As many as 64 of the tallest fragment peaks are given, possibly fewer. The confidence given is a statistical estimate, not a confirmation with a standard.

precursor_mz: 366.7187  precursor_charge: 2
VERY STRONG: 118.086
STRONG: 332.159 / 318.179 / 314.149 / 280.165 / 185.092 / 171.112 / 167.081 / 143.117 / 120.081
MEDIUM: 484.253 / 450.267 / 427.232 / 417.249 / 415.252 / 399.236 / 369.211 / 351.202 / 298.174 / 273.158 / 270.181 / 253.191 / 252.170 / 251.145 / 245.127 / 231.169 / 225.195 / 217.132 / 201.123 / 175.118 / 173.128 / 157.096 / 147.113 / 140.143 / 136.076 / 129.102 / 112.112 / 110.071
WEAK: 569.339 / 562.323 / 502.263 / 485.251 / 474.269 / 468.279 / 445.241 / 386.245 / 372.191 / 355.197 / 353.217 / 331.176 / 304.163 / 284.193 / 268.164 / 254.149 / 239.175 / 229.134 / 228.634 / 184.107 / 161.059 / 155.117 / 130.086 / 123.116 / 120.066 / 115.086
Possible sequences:
- AVFPSIV 0.75
Interpreted peaks: 118.086 y1, 231.169 y2, 415.252 y4, 562.323 y5, 171.112 b2, 318.179 b3, 502.263 b5, 484.253 b5-H2O, 143.117 a2, 474.269 a5, 157.096 PS-CO internal, 167.081 PS-H2O internal, 173.128 SI-CO internal, 185.092 PS internal, 201.123 SI internal, 217.132 FP-CO internal, 245.127 FP internal, 280.165 PSI-H2O internal, 298.174 PSI internal, 314.149 FPS-H2O internal, 332.159 FPS internal, 445.241 FPSI internal, 120.081 F immonium

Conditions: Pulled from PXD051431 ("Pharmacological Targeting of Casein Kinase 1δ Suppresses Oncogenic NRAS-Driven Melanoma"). Sampled organism(s): Homo sapiens. Conditions of this sample: material: cells; treatment: bait: FLAG-S-USP46; extract: tandem affinity purification (anti-FLAG then S-protein). Peptides were generated by digestion with trypsin. Note that the data were acquired on Q Exactive with HCD fragmentation.